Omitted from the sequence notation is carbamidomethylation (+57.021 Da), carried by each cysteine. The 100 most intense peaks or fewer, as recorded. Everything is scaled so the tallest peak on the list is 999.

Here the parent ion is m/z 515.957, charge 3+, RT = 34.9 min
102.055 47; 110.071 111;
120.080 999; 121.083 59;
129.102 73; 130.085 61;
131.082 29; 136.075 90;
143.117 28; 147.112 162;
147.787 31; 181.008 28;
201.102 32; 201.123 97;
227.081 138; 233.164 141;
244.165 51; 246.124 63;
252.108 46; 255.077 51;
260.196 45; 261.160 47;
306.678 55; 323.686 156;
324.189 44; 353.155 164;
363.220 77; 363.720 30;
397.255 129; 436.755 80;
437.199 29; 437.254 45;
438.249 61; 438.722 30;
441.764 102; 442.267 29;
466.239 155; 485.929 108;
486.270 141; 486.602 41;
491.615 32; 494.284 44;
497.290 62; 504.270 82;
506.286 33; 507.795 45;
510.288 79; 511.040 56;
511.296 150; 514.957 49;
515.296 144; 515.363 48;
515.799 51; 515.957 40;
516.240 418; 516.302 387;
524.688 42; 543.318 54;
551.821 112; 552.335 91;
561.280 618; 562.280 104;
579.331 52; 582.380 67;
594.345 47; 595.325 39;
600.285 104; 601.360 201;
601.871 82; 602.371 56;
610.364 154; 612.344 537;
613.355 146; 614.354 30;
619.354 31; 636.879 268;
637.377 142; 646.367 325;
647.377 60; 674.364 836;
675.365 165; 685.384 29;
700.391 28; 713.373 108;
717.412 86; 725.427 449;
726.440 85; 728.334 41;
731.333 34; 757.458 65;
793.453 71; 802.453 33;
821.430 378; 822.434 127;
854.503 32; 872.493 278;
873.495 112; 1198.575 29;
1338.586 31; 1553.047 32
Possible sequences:
1. M[Oxidation]RISGIFLTNHIK (confidence 99%)
Modifications: oxidation on M1 | Chemical formula: C69H116N20O18S | Source protein: Sulfhydryl oxidase 2 (QSOX2, Q6ZRP7) | Taxon: Homo sapiens
Interpreted peaks: 147.112 -> y1, 260.196 -> y2, 397.255 -> y3, 511.296 -> y4, 612.344 -> y5, 306.678 -> y5^2, 725.427 -> y6, 363.220 -> y6^2, 872.493 -> y7, 436.755 -> y7^2, 561.280 -> b5, 674.364 -> b6, 821.430 -> b7, 129.102 -> y1-H2O, 130.085 -> y1-NH3, 595.325 -> y5-NH3, 610.364 -> b6-CH4SO, 646.367 -> a6, 515.957 -> prec^3, 201.123 -> internal-IS, 233.164 -> internal-IF-CO, 252.108 -> internal-NH, 261.160 -> internal-IF, 353.155 -> internal-TNH, 466.239 -> internal-LTNH, 110.071 -> imm(H), 120.080 -> imm(F), 121.083 -> imm(F) iso1, 363.720 -> y6^2 iso1, 437.254 -> y7^2 iso1, 562.280 -> b5 iso1, 647.377 -> a6 iso1, 675.365 -> b6 iso1, 822.434 -> b7 iso1, 873.495 -> y7 iso1

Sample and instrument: The sample originates from Homo sapiens. Proteins were cut into peptides with trypsin. Tandem mass spectra were obtained by HCD.